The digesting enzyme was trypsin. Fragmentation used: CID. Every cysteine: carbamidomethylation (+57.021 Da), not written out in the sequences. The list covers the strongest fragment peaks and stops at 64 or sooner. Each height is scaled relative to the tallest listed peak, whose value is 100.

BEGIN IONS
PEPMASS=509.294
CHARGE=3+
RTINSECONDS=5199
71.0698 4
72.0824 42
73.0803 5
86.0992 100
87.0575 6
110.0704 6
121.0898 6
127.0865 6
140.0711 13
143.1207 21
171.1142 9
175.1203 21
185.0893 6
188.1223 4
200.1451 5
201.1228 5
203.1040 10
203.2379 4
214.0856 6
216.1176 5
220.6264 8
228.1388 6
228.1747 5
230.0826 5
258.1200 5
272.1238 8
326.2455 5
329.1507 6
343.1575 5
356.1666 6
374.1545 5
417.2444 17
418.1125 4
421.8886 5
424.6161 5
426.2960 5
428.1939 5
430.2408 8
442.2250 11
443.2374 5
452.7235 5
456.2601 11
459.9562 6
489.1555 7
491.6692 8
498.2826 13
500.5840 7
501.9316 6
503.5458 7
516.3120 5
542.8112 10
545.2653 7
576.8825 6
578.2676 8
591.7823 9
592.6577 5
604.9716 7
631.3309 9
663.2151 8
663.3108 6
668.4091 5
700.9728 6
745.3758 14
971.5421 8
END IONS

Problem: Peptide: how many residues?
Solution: It contains 14 residues.

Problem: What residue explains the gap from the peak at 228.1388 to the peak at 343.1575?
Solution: Here the gap is 115.0187, a match for aspartate (D) with its residue mass of 115.0269.

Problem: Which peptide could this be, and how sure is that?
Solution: AVGDVILINDVIER
Est. probability: 99%

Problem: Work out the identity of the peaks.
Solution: 86.0992 = imm(L/I), 72.0824 = imm(V), 143.1207 = a_2, 175.1203 = y_1, 417.2444 = y_3, 745.3758 = y_6, 442.2250 = b_5, 542.8112 = y_9^2, 631.3309 = y_5, 171.1142 = b_2, 971.5421 = y_8, 272.1238 = internal VGD, 228.1388 = b_3, 668.4091 = b_7, 516.3120 = y_4, 343.1575 = b_4